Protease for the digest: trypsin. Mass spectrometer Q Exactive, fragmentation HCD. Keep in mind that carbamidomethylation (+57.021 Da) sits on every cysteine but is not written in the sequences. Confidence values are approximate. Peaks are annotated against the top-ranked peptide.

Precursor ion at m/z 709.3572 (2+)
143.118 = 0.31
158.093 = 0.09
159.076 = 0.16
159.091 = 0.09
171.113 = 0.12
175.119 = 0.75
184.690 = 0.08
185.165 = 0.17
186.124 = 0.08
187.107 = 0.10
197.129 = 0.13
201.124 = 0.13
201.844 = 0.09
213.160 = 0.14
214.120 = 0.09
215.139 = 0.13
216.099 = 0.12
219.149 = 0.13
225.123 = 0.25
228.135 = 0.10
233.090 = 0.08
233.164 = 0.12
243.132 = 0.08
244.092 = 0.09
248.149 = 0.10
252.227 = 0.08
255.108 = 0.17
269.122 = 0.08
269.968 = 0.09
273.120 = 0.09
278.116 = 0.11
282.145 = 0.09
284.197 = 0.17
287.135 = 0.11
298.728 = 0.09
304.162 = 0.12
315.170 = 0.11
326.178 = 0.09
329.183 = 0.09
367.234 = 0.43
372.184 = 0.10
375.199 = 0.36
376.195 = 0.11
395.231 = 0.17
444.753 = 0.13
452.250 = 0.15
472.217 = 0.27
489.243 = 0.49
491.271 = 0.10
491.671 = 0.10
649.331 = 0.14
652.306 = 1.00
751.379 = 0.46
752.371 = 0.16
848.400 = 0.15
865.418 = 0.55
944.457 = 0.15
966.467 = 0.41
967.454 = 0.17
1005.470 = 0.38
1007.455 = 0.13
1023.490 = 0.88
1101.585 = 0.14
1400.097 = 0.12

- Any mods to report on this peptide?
  Yes. To report: cyclisation to pyroglutamate on the N-terminus.

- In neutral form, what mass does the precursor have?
  Evaluating 2 × (m/z − 1.00728) gives 1416.700 Da.

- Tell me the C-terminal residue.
  Arginine [R].

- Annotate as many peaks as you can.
  y5 652.31, y9 1023.49, y1 175.12, y7 865.42, y4 489.24, y6 751.38, a4 367.23, y8 966.47, y9-H2O 1005.47, y3 375.20, internal-LG-CO 143.12, y4-NH3 472.22, b2 225.12, internal-LGL 284.20, b4 395.23, internal-GTN-H2O 255.11, internal-GT 159.08, y7-NH3 848.40, b5 452.25, b7-H2O 649.33, a2 197.13, internal-TN 216.10, internal-LG 171.11, y2 304.16, internal-YN 278.12, y2-NH3 287.14, y6(2+) 376.20, internal-GLG 228.14, internal-GTN 273.12, y1-NH3 158.09, internal-NV 214.12, internal-GLGT 329.18, b3 282.15, internal-NV-CO 186.12

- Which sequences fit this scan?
    (-17.03)-QLGLGTNVYNAER (confidence 99%)

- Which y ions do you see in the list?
  y1, y2, y3, y4, y5, y6, y7, y8 and y9.

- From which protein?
  Plasma membrane ATPase (MMYC01_206915, A0A175VWV0), residues 571 to 583.

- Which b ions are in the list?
  b2, b3, b4 and b5.

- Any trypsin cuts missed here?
  No site was missed.